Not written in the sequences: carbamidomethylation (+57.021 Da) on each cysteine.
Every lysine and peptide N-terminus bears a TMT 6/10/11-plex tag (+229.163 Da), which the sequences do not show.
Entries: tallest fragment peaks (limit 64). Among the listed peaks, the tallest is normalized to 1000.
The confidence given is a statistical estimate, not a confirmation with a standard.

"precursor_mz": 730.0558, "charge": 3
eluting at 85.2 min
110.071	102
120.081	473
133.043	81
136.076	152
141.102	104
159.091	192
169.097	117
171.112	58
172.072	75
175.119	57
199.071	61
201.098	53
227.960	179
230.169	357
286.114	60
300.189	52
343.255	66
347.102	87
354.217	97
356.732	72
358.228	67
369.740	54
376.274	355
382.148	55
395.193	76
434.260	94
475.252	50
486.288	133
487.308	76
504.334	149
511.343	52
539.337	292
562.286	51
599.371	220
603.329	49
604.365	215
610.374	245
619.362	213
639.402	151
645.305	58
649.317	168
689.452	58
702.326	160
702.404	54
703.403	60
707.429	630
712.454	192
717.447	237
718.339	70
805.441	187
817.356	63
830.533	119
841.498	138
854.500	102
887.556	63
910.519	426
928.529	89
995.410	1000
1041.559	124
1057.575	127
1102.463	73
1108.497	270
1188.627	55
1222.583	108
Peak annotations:
376.274 y1 +K
539.337 y2 +Y
610.374 y3 +A
707.429 y4 +P
354.217 y4++
854.500 y5 +F
475.252 b2 +MN
562.286 b3 +S
649.317 b4 +S
995.410 b7 +CAD
1108.497 b8 +I
141.102 int. PA-CO
169.097 int. PA
347.102 int. CAD
120.081 immonium F
133.043 immonium C(cam)
136.076 immonium Y
230.169 whole tag
Top candidate: MNSSCADILLFPAYK - 99%
Mass error: -0.8 ppm
Matched intensity: 48%
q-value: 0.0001
Source protein: Pre-mRNA-processing-splicing factor 8 (Prp8, A1Z8U0)
Location: 1682-1696
Stretches of unproven order: M1-N2, C5-D7

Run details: The sample material stems from Drosophila melanogaster. Cleavage enzyme: trypsin. The peptide ions were fragmented by HCD; the mass spectrometer was Orbitrap Fusion.